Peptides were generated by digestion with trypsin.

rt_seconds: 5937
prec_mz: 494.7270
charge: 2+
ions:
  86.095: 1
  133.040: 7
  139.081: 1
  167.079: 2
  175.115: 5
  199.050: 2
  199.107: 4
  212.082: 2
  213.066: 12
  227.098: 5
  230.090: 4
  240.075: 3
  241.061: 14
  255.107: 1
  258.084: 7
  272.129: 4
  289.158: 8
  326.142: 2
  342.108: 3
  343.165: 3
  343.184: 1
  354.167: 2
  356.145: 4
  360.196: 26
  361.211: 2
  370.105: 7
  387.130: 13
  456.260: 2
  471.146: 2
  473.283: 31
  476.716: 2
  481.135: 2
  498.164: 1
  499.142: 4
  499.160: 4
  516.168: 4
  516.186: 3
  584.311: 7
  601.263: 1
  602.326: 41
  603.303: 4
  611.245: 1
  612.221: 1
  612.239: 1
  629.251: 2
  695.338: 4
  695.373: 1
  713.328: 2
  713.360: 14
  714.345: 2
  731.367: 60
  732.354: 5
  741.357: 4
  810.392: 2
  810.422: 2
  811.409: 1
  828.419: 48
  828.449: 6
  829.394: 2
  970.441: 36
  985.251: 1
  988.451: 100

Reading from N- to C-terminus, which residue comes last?
That is arginine (R).

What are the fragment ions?
Imm-L/I (86.10) | a1 (133.04) | y1 (175.12) | a2 (230.09) | b2-H2O (240.08) | b2 (258.08) | y2-NH3 (272.13) | y2 (289.16) | y3-NH3 (343.17) | internal-PEE (356.15) | y3 (360.20) | b3 (387.13) | y4-NH3 (456.26) | y4 (473.28) | b4-H2O (498.16) | b4 (516.17) | y5-H2O (584.31) | a5 (601.26) | y5 (602.33) | b5-H2O (611.25) | b5 (629.25) | y6-H2O (713.36) | y6-NH3 (714.35) | y6 (731.37) | y7-H2O (810.42) | y7-NH3 (811.41) | y7 (828.42) | p (988.45)

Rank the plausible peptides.
1) C(cam)PEELANR | secure

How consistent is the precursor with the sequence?
The error is -5.0 ppm, given a calculated m/z of 494.7295.

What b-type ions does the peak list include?
b2, b3, b4 and b5.